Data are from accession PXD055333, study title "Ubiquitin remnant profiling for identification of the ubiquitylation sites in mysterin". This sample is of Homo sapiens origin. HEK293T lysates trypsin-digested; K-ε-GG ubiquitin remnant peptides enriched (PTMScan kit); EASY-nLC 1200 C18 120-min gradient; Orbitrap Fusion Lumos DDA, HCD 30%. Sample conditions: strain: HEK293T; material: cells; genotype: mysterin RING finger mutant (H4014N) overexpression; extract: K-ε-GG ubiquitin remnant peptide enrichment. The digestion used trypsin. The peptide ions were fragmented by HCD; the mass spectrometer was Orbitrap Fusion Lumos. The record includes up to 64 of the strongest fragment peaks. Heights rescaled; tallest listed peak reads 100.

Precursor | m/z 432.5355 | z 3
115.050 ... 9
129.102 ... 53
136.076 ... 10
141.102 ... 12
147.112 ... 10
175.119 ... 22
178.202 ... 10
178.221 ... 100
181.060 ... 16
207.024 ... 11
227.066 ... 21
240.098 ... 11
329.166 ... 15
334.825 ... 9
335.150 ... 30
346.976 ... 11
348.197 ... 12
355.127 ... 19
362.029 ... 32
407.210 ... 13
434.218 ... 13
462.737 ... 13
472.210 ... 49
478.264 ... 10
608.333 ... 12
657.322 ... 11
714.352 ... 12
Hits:
1. (pyro)-QDQQVK(gg)HC(cam)R - confident
Calculated mass: 1294.5837 Da
Protein match: E3 ubiquitin-protein ligase TRIM65 (TRIM65, Q6PJ69)
Residues whose order the peaks leave open: Q1-D2
Annotated peaks: 175.119 y1; 227.066 b2; 335.150 y2; 355.127 b3; 407.210 y5++; 472.210 y3; 714.352 y4